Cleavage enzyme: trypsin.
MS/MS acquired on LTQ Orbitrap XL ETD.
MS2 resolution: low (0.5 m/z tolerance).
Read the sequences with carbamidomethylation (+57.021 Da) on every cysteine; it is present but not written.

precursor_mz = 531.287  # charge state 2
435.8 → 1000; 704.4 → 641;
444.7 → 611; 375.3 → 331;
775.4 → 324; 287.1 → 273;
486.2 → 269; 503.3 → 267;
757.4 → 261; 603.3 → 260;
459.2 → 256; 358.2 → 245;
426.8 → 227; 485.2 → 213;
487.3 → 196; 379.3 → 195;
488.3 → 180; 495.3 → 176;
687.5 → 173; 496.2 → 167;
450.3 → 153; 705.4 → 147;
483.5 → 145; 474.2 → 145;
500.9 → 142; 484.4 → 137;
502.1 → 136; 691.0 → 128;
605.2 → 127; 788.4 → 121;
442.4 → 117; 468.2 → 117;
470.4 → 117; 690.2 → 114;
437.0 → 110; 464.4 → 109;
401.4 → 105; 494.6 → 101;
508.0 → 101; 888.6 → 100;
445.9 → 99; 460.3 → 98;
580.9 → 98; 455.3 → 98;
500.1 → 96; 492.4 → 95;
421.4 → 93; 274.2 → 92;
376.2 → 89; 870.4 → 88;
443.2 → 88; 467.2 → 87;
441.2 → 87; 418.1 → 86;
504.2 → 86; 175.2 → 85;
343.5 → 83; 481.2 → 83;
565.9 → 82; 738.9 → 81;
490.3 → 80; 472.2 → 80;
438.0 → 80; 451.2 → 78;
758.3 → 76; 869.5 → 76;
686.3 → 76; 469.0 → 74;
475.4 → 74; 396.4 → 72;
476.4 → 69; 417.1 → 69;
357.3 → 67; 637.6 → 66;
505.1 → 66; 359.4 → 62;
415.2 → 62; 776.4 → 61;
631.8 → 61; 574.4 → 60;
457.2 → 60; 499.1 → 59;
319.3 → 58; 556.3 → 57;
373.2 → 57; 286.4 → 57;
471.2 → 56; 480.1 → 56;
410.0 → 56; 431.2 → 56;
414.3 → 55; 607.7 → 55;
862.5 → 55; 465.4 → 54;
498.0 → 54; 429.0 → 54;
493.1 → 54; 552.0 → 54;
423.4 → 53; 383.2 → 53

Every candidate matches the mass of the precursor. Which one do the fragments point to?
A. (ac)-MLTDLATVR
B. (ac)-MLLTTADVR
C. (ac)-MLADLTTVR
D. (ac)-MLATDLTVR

D: (ac)-MLATDLTVR. Compare the matched b and y ions: 11 for A, 9 for B, 12 for C and 15 for D.

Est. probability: 99%
Annotation: 175.2 y1; 274.2 y2; 287.1 b2; 357.3 y3-H2O; 358.2 b3; 359.4 b3+i; 375.3 y3; 376.2 y3+i; 435.8 y8-H2O^2; 444.7 y8^2; 459.2 b4; 460.3 b4+i; 488.3 y4; 556.3 b5-H2O; 574.4 b5; 603.3 y5; 686.3 y6-H2O; 704.4 y6; 705.4 y6+i; 757.4 y7-H2O; 775.4 y7; 776.4 y7+i; 788.4 b7; 869.5 b8-H2O; 888.6 y8